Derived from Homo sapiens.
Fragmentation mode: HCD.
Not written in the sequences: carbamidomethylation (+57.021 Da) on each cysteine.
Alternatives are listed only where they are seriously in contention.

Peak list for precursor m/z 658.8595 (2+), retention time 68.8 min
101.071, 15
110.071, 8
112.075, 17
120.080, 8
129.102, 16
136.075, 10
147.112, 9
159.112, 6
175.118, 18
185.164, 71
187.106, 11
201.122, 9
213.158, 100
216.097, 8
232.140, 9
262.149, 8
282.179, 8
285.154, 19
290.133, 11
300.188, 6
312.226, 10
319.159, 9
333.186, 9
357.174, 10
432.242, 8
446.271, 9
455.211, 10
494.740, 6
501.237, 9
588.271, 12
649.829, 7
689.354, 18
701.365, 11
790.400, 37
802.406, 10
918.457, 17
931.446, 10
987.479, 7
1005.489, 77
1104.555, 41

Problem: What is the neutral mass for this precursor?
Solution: The value is 1315.704 Da, the product of (m/z − 1.00728) and 2.

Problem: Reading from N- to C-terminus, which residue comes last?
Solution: Arginine, R.

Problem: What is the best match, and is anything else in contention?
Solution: VLVSQTNELASR
Chance of being right: 99%
Runners-up: -

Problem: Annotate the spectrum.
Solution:
- 101.071: immonium Q
- 159.112: internal VS-CO
- 175.118: y1
- 185.164: a2
- 187.106: internal VS
- 213.158: b2
- 216.097: internal SQ
- 262.149: y2
- 282.179: internal LVS-H2O
- 300.188: internal LVS
- 312.226: b3
- 333.186: y3
- 357.174: internal NEL
- 446.271: y4
- 494.740: y9-NH3++
- 689.354: y6
- 790.400: y7
- 918.457: y8
- 987.479: y9-H2O
- 1005.489: y9
- 1104.555: y10

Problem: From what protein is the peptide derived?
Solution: Transcription factor 20 (TCF20, Q9UGU0), residues 790 to 801.

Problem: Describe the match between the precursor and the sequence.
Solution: Since the calculated m/z is 658.8621, the error works out to -3.9 ppm.